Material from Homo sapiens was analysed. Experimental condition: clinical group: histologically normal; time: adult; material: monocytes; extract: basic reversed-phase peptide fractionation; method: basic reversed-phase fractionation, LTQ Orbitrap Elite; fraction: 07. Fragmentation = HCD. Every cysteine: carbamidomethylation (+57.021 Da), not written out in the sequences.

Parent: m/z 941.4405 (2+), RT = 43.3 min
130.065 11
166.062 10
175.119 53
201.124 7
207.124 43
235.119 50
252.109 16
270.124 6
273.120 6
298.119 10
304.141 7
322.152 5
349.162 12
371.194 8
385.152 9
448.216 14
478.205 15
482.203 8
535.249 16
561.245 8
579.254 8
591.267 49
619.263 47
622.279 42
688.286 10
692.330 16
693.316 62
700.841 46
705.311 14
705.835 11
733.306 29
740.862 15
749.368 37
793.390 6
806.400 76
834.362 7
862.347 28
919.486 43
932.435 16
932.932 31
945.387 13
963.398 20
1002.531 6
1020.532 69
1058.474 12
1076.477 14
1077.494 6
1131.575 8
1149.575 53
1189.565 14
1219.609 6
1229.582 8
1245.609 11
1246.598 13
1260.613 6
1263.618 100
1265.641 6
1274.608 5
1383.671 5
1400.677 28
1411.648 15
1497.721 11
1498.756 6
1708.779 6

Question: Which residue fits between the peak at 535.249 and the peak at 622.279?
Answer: The two peaks differ by 87.030; this matches serine (S), residue mass 87.032.

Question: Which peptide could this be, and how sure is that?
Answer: [Gln->pyro-Glu]-QWSPHNETILASSGTDR [secure]

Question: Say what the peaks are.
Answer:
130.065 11 n/a
166.062 10 n/a
175.119 53 y1
201.124 7 n/a
207.124 43 internal PH-CO
235.119 50 internal PH
252.109 16 internal HN
270.124 6 a2
273.120 6 y2-NH3
298.119 10 b2
304.141 7 internal SPH-H2O
322.152 5 internal SPH
349.162 12 internal PHN
371.194 8 n/a
385.152 9 b3
448.216 14 y4
478.205 15 internal PHNE
482.203 8 b4
535.249 16 y5
561.245 8 n/a
579.254 8 internal PHNET
591.267 49 a5
619.263 47 b5
622.279 42 y6
688.286 10 n/a
692.330 16 y13-NH3²⁺
693.316 62 y7
700.841 46 y13²⁺
705.311 14 a6
705.835 11 n/a
733.306 29 b6
740.862 15 y14-NH3²⁺
749.368 37 y14²⁺
793.390 6 n/a
806.400 76 y8
834.362 7 n/a
862.347 28 b7
919.486 43 y9
932.435 16 precursor-H2O²⁺
932.932 31 precursor-NH3²⁺
945.387 13 b8-H2O
963.398 20 b8
1002.531 6 n/a
1020.532 69 y10
1058.474 12 b9-H2O
1076.477 14 b9
1077.494 6 n/a
1131.575 8 n/a
1149.575 53 y11
1189.565 14 b10
1219.609 6 n/a
1229.582 8 n/a
1245.609 11 y12-H2O
1246.598 13 y12-NH3
1260.613 6 n/a
1263.618 100 y12
1265.641 6 n/a
1274.608 5 n/a
1383.671 5 n/a
1400.677 28 y13
1411.648 15 n/a
1497.721 11 y14
1498.756 6 n/a
1708.779 6 n/a

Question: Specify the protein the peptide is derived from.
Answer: Histone-binding protein RBBP4 (RBBP4, Q09028), residues 324 to 340.

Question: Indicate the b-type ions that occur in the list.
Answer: b2, b3, b4, b5, b6, b7, b8, b9 and b10.

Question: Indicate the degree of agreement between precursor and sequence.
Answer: The computed m/z is 941.4399; the error is therefore +0.6 ppm.